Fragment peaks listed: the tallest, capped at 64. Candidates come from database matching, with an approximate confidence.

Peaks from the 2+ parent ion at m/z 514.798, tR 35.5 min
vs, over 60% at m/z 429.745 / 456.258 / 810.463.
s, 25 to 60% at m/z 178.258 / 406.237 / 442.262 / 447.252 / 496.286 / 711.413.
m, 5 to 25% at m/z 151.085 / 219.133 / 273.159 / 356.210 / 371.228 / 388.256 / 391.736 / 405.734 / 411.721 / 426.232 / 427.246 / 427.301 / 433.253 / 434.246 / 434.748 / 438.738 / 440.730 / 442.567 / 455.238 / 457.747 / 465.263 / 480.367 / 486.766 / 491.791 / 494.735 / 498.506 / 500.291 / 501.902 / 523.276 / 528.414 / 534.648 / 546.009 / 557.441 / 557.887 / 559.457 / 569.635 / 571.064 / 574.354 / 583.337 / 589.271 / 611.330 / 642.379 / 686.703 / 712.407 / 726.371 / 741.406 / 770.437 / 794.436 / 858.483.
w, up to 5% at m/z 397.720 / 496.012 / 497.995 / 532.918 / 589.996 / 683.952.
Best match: GLFHKQVTV
ID confidence: confident
Formula: C48H77N13O12
Monoisotopic mass: 1027.5815 Da
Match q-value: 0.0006
Taxon: Homo sapiens
Peak assignments:
456.258	b8(2+)
429.745	y7(2+)
810.463	b7
711.413	y6
447.252	b8-H2O(2+)
574.354	y5
219.133	y2
455.238	b4
858.483	y7
405.734	b7(2+)
356.210	y6(2+)
427.246	a4
583.337	b5

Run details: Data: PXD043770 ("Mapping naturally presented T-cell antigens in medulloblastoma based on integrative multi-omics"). This one is from Homo sapiens. Which protease was used? None; the peptides were measured undigested. Mass spectrometer Orbitrap Fusion Lumos, fragmentation CID.